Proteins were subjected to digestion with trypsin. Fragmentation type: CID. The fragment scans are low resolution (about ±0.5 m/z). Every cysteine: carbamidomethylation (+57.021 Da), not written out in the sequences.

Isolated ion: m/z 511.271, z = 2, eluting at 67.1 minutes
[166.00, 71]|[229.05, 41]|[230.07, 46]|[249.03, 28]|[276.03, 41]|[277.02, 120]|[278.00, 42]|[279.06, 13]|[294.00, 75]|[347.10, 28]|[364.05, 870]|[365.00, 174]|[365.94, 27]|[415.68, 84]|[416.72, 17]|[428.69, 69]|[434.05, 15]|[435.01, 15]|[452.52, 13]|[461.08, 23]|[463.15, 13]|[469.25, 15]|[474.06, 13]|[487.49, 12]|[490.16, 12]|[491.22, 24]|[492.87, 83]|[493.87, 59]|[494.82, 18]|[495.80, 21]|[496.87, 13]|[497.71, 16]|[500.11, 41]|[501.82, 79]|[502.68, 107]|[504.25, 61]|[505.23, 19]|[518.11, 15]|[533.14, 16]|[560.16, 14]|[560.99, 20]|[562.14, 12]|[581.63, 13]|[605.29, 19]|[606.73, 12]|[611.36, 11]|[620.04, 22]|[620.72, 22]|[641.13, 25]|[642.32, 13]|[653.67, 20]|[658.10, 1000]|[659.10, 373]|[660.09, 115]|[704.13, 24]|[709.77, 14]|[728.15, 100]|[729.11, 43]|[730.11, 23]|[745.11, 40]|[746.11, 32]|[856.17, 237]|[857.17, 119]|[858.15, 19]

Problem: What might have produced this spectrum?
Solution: YISPGPIQF 99%

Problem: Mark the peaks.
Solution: y1 at 166.00; y2 at 294.00; y4 at 504.25; y6 at 658.10; y7 at 745.11; b2 at 277.02; b3 at 364.05; b4 at 461.08; b8 at 856.17; y2-H2O at 276.03; y6-NH3 at 641.13; b5-H2O at 500.11; a2 at 249.03; b7 or y7-NH3 at 728.15; b3 13C at 365.00; y4 13C at 505.23; y6-NH3 13C at 642.32; y6 13C at 659.10; b8 13C at 857.17

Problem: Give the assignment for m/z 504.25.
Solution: Peak at m/z 504.25, assigned y4: the last 4 residues (PIQF), charge 1+.